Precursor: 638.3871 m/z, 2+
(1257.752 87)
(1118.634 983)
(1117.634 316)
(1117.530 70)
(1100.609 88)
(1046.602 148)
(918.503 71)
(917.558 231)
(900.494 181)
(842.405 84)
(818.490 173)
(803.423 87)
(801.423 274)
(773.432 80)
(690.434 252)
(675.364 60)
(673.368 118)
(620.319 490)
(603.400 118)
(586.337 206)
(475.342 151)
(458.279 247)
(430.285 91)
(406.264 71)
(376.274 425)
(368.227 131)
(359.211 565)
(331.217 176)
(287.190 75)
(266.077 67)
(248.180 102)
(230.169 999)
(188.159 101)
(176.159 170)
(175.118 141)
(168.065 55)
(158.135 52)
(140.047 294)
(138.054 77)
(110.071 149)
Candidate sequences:
#1 (+229.16)-EVQSQVK(+229.16)	99%
Elemental formula: C50[13C]8H100N12[15N]2O17; Monoisotopic mass: 1274.7600 Da; Explained intensity: 52%; Bond coverage: 6 of 6; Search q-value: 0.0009; Source protein: AH domain-containing protein (NEMVEDRAFT_v1g228048, A7RHY1); Location: 191-197; Taxon: Nematostella vectensis; Measured neutral mass: 1274.760 Da; Order not shown by the fragments: none
Peak annotations: intact tag 230.169, a1 331.217, b1 359.211, y1 376.274, a2 430.285, b2 458.279, y2 475.342, b3 586.337, y3 603.400, b4 673.368, y4 690.434, a5 773.432, b5 801.423, y5 818.490, b6 900.494, y6 917.558

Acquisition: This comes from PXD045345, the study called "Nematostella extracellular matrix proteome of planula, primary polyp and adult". The material is from Nematostella vectensis. Sample conditions: material: decellularized mesoglea (extracellular matrix). For digestion, trypsin was used. MS instrument: Q Exactive.